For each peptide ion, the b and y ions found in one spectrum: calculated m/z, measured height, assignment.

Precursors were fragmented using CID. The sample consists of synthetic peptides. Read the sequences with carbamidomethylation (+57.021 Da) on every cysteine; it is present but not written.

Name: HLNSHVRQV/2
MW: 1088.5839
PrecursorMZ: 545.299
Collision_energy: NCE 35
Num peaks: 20
246.145 1 y2
251.150 45 b2
251.161 45 y4^2+
344.680 1 b6^2+
365.193 3 b3
402.246 19 y3
420.228 1 y7^2+
422.730 8 b7^2+
452.225 3 b4
476.770 29 y8^2+
486.760 25 b8^2+
501.314 12 y4
589.284 7 b5
638.373 13 y5
688.353 9 b6
725.405 23 y6
839.448 100 y7
844.454 7 b7
952.532 13 y8
972.512 1 b8

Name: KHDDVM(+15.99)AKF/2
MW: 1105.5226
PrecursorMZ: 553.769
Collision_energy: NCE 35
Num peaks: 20
166.086 1 y1
266.161 3 b2
294.181 1 y2
365.218 2 y3
371.663 1 b6^2+
381.188 2 b3
407.182 2 b7^2+
421.192 1 y7^2+
471.229 29 b8^2+
489.721 100 y8^2+
496.215 6 b4
512.254 3 y4
595.283 1 b5
611.322 7 y5
726.349 4 y6
742.319 4 b6
813.356 12 b7
841.376 11 y7
941.451 1 b8
978.435 13 y8

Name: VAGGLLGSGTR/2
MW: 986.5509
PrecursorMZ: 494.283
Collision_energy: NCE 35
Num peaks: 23
171.113 9 b2
175.119 2 y1
228.134 4 b3
239.124 1 y5^2+
276.167 2 y2
285.156 4 b4
333.188 12 y3
352.208 2 y7^2+
398.240 35 b5
409.230 15 y9^2+
420.220 15 y4
444.749 8 y10^2+
477.242 100 y5
511.324 45 b6
568.345 8 b7
590.326 77 y6
655.377 4 b8
703.410 15 y7
712.399 2 b9
760.431 6 y8
813.446 2 b10
817.453 57 y9
888.490 6 y10

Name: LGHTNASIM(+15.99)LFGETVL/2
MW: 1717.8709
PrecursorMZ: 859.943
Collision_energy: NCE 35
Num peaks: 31
308.172 1 b3
332.218 3 y3
409.219 2 b4
461.261 2 y4
471.229 1 b9^2+
518.282 7 y5
523.262 4 b5
527.771 1 b10^2+
594.299 15 b6
601.305 4 b11^2+
665.350 14 y6
681.331 5 b7
694.337 17 b13^2+
744.861 58 b14^2+
774.890 1 y14^2+
778.435 13 y7
794.395 100 b15^2+
794.416 100 b8
803.401 2 y15^2+
925.470 19 y8
941.451 17 b9
1038.554 3 y9
1054.535 29 b10
1125.586 2 y10
1196.623 2 y11
1201.603 60 b11
1258.625 7 b12
1310.666 1 y12
1387.667 23 b13
1411.714 1 y13
1488.715 5 b14